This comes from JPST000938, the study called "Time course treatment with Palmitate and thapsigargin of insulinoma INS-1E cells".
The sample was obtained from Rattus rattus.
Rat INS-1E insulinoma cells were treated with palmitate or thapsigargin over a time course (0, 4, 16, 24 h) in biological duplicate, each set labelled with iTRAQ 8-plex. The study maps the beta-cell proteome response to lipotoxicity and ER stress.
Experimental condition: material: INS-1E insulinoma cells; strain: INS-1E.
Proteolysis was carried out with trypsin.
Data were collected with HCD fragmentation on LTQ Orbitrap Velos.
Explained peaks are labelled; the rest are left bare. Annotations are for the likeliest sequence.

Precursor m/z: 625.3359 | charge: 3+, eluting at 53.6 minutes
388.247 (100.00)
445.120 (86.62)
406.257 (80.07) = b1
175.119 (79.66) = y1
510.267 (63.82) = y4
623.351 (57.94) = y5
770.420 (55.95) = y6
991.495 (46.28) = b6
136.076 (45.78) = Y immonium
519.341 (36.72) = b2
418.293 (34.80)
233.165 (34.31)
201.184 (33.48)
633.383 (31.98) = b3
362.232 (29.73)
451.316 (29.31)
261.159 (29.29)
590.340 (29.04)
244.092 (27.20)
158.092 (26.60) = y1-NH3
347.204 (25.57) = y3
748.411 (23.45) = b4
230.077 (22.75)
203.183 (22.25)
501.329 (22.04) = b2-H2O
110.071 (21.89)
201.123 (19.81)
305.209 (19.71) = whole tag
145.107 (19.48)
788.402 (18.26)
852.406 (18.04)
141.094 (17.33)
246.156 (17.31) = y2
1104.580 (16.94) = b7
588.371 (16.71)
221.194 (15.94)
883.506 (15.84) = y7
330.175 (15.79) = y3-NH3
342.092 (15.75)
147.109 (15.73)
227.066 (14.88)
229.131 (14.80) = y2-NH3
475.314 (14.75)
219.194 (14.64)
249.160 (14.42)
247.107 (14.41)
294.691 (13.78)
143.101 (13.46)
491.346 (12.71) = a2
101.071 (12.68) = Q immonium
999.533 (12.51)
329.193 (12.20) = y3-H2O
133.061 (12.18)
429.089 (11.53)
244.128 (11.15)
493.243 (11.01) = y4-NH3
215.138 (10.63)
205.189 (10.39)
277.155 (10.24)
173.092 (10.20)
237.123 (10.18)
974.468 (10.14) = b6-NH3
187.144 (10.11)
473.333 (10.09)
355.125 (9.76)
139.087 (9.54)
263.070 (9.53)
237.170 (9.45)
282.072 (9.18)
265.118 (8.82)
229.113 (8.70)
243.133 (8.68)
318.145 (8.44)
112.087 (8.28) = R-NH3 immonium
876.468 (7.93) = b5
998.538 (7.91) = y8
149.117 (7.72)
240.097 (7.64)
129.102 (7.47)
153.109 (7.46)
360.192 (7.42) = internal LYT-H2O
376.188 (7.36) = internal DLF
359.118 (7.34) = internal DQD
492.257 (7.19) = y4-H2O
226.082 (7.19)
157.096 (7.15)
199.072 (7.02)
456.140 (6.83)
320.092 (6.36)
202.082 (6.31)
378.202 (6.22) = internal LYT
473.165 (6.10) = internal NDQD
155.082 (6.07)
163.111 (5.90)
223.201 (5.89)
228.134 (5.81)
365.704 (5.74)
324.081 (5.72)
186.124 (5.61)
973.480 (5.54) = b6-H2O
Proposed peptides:
1) [+304.2054]-TINDQDLFLYTAR (confident)
Modified residues: an iTRAQ 8-plex tag on the N-terminus | Calculated mass: 1872.9888 Da | Error: -1.6 ppm | Order taken from the database: none